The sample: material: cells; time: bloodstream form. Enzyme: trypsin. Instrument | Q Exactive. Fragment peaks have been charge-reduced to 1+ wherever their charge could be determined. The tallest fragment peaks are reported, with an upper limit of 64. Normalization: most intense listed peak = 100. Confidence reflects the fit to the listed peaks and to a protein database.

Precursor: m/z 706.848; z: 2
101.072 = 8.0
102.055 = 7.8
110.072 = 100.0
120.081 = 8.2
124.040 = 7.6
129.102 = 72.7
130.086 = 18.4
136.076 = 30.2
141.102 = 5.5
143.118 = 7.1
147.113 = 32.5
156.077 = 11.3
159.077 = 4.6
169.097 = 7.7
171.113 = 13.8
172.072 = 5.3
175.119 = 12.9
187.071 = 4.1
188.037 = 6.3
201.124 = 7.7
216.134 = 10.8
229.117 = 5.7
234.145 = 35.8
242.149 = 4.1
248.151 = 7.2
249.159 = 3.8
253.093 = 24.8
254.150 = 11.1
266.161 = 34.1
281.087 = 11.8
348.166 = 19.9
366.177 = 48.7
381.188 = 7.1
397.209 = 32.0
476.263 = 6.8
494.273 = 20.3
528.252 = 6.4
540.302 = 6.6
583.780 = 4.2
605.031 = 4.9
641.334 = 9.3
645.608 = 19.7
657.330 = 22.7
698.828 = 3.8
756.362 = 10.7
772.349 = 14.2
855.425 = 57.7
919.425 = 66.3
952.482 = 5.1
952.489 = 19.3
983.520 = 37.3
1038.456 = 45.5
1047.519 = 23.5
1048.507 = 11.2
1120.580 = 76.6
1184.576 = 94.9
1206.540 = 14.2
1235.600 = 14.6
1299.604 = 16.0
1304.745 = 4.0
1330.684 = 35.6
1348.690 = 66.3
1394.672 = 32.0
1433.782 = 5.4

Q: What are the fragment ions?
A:
147.113	y1
234.145	y2
397.209	y3
657.330	y5
772.349	y6
919.425	y7
1047.519	y8
1184.576	y9
1299.604	y10
229.117	b2
366.177	b3
494.273	b4
756.362	b6
129.102	y1-H2O
130.086	y1-NH3
216.134	y2-H2O
855.425	y7-CH4SO
983.520	y8-CH4SO
1120.580	y9-CH4SO
1235.600	y10-CH4SO
348.166	b3-H2O
476.263	b4-H2O
952.489	b8-CH4SO
201.124	a2
253.093	internal DH
266.161	internal HK
381.188	internal DHK
110.072	imm H
120.081	imm F
136.076	imm Y

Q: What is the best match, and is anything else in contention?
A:
1. IDHKFDLM[Oxidation]YSK [near certain]

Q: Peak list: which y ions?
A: y1, y2, y3, y5, y6, y7, y8, y9 and y10.

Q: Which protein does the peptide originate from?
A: Tubulin alpha chain (TB927.1.2340, Q4GYY5), residues 391 to 401.

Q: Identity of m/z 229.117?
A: m/z 229.117 is identified as b2, representing the first 2 residues (ID), charge 1+.